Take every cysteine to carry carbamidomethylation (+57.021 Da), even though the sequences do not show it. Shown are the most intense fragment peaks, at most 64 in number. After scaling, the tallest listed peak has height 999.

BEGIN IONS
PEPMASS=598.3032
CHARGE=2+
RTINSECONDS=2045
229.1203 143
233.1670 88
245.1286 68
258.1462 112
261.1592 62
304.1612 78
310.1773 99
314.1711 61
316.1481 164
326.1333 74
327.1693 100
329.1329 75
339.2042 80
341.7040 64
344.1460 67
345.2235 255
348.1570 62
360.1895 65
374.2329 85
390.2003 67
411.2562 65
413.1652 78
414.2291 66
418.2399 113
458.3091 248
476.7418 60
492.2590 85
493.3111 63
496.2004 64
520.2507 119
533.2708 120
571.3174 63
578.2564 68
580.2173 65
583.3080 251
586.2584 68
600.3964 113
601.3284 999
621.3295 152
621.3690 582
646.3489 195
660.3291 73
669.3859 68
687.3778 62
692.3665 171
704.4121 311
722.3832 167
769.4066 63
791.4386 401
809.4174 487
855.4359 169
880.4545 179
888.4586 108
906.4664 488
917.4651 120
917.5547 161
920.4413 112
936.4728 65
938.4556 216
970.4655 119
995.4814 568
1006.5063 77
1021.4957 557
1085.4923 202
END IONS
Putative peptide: SLDASTMTTLR (confident, 99%)
Formula: C48H86N14O19S
Error: +0.3 ppm
Matched intensity: 22%
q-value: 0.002
Order not shown by the fragments: S1-L2, M7-L10
Assignments:
- b(3), 316.1481
- y(5), 621.3295
- y(6), 722.3832
- y(7), 809.4174
- y(8), 880.4545
- y(9), 995.4814
- b(10), 1021.4957

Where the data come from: Species: Arabidopsis thaliana. Digested with trypsin. Acquired on maXis.